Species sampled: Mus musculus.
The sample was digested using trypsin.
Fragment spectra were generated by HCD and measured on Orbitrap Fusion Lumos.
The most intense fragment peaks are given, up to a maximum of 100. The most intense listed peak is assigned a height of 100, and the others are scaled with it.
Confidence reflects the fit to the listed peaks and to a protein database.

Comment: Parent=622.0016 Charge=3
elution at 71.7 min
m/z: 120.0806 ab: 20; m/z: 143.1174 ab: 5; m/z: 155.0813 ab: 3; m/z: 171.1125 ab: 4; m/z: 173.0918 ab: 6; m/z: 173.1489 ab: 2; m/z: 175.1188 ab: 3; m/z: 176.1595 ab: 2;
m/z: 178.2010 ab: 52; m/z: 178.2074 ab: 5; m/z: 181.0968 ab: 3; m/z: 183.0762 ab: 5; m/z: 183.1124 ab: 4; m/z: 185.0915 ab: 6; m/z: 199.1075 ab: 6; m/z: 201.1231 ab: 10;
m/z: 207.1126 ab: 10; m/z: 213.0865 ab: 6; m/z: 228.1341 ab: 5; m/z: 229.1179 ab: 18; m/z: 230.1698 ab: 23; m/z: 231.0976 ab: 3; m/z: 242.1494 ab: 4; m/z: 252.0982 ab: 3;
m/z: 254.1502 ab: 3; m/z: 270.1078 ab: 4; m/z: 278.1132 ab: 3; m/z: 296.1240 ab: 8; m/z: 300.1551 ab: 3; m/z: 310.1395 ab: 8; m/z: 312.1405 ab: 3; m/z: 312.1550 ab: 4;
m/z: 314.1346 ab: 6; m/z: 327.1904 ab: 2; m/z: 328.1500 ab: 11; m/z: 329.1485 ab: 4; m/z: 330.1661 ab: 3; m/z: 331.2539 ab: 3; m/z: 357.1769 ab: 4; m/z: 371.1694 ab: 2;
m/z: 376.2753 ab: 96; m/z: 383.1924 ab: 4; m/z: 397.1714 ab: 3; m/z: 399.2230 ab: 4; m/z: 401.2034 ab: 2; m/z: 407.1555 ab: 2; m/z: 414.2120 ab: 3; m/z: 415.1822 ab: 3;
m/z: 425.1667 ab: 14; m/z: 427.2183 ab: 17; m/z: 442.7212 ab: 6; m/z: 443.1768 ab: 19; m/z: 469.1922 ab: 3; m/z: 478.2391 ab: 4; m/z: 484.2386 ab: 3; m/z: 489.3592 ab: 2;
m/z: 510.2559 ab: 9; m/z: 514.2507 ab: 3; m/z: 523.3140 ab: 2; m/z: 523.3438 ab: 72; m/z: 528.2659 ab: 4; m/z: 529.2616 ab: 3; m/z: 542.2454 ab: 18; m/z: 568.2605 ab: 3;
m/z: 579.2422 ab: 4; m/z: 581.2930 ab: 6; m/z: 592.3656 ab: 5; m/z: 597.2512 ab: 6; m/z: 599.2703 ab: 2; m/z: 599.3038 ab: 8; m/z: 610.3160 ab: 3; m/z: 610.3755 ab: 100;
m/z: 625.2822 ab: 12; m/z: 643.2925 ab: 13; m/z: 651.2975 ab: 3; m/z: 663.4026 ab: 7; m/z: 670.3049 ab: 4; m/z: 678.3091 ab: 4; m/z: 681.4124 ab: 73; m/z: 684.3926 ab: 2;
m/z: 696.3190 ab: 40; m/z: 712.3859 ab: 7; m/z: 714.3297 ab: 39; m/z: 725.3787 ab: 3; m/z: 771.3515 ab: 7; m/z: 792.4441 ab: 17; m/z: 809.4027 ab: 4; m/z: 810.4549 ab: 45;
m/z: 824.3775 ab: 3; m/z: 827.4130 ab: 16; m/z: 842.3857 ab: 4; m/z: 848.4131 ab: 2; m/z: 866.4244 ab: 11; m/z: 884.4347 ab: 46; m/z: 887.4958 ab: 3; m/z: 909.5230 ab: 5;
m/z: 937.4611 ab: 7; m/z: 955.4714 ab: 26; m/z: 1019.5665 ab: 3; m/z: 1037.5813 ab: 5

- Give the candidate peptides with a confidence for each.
  DPTEVTAIGAVEASFK(tmt)
P(correct): 98%

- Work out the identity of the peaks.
  610.3755 y3; 376.2753 y1; 681.4124 y4; 523.3438 y2; 884.4347 b9; 810.4549 y5; 696.3190 b7-18; 714.3297 b7; 955.4714 b10; 230.1698 cleaved tag; 120.0806 imm(F); 443.1768 b4; 229.1179 int. EV; 542.2454 b5; 792.4441 y5-18; 427.2183 int. PTEV; 827.4130 b8; 425.1667 b4-18; 643.2925 b6; 625.2822 b6-18; 866.4244 b9-18; 328.1500 int. PTE; 201.1231 int. VT; 599.3038 int. PTEVTA; 296.1240 b3-18; 310.1395 int. PTE-18; 937.4611 b10-18; 663.4026 y4-18; 314.1346 b3; 185.0915 a2; 173.0918 int. TA; 213.0865 b2; 199.1075 int. PT; 592.3656 y3-18; 909.5230 y6; 143.1174 int. IG-28; 1037.5813 y8; 228.1341 int. GAV; 171.1125 int. IG; 528.2659 int. PTEVT; 809.4027 b8-18; 242.1494 int. AIG; 312.1550 int. TEV-18; 357.1769 int. GAVE; 183.1124 int. VT-18; 300.1551 int. AVE; 181.0968 int. PT-18; 155.0813 int. TA-18; 514.2507 a5; 330.1661 int. TEV; 1019.5665 y8-18; 415.1822 a4; 231.0976 int. TE; 401.2034 int. EVTA